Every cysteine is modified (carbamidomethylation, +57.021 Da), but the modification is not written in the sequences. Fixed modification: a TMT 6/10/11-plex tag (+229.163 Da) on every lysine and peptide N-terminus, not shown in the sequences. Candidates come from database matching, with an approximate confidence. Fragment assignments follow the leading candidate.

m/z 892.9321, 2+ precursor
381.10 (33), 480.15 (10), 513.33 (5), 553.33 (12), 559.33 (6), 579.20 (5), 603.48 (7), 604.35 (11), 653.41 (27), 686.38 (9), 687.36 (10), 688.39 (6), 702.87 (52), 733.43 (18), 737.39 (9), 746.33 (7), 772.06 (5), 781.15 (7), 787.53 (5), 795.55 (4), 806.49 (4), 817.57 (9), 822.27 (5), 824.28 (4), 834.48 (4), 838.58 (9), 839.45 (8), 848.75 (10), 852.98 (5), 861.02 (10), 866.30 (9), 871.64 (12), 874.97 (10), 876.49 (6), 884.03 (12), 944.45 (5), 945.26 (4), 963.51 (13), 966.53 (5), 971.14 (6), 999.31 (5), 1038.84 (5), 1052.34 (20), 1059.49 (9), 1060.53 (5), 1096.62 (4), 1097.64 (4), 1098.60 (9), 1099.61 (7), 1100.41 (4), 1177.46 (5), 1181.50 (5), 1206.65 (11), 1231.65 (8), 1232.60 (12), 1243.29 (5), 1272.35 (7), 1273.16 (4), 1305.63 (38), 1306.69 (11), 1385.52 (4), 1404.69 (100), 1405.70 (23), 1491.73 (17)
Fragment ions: 381.10 (y(3) +SCD), 480.15 (y(4) +V), 579.20 (y(5) +V), 822.27 (y(7) +DQ), 1052.34 (y(9) +TE), 1272.35 (y(11) +GY), 1385.52 (y(12) +L), 513.33 (b(3) +GIL), 733.43 (b(5) +GY), 834.48 (b(6) +T), 963.51 (b(7) +E), 1206.65 (b(9) +DQ), 1305.63 (b(10) +V), 1404.69 (b(11) +V), 1491.73 (b(12) +S), 553.33 (b(4)-NH3), 806.49 (a(6)), 884.03 (p-H2O 2+), 1273.16 (y(11) M+1), 1306.69 (b(10) M+1), 1405.70 (b(11) M+1)
Peptide candidates:
- GILGYTEDQVVSCD - near certain, 99%
Chemical formula: C73[13C]4H122N17[15N]O28S
Theoretical neutral mass: 1783.8501 Da
Precursor error: -0.3 ppm
Bonds covered: 9 of 13
Neutral mass: 1783.850 Da
Peptide ends: one end was not made by the enzyme

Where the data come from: The biological material was derived from Mus musculus. The proteins underwent trypsin digestion. MS2 spectra: CID, acquired on Orbitrap Fusion Lumos. Fragment m/z values are accurate only to about 0.5.